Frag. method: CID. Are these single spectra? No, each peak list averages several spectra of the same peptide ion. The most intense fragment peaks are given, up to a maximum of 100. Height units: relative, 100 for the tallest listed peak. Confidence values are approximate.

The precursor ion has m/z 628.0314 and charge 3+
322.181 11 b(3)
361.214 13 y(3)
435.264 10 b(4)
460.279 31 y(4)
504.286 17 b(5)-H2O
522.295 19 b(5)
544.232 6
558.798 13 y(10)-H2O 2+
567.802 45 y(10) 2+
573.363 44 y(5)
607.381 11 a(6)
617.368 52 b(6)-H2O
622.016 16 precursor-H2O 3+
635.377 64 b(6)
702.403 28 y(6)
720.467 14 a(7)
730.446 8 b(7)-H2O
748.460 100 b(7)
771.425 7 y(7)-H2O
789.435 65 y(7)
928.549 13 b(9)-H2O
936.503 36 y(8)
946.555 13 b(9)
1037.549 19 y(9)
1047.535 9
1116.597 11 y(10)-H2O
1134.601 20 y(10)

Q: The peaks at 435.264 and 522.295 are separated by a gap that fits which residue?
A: gap=87.031; residue=serine (S); residue mass=87.032

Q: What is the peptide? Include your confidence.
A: AHLLSLLPTFSELVVSR
Posterior probability: 0.99